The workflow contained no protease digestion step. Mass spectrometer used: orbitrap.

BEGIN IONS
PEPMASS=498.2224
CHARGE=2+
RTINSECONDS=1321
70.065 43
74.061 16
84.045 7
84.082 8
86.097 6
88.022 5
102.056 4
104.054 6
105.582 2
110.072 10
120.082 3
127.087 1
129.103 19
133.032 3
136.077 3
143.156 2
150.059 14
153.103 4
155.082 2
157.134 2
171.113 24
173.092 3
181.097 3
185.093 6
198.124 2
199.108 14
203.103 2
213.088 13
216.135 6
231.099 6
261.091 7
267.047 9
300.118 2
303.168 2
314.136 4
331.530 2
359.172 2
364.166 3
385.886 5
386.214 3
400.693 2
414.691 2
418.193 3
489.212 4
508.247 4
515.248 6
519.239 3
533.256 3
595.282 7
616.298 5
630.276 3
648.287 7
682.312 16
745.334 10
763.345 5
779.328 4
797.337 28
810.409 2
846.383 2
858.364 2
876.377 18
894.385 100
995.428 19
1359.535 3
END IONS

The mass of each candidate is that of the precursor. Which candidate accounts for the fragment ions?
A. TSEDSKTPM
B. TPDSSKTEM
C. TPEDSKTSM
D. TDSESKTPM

B fits best. b and y ions matched to peaks: 4 for A, 11 for B, 5 for C and 4 for D.

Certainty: confident
Matched peaks: y(1) at 150.06 | y(4) at 508.25 | y(5) at 595.28 | y(6) at 682.31 | y(7) at 797.34 | y(8) at 894.39 | b(2) at 199.11 | b(3) at 314.14 | b(6) at 616.30 | b(7)^2+ at 359.17 | b(8) at 846.38 | y(2)-H2O at 261.09 | y(7)-H2O at 779.33 | y(8)-H2O at 876.38 | b(2)-H2O at 181.10 | b(8)-H2O^2+ at 414.69 | a(1) at 74.06 | a(2) at 171.11 | precursor-H2O^2+ at 489.21 | internal PD-CO at 185.09 | internal SK-H2O at 198.12 | internal TE-CO at 203.10 | internal PD at 213.09 | internal SK at 216.14 | internal TE at 231.10 | internal PDS at 300.12 | internal SSK at 303.17 | internal DSSK at 418.19 | internal PDSSK at 515.25 | Imm-P at 70.07 | Imm-E-H2O at 84.05 | Imm-K-NH3 at 84.08 | Imm-E at 102.06 | Imm-M at 104.05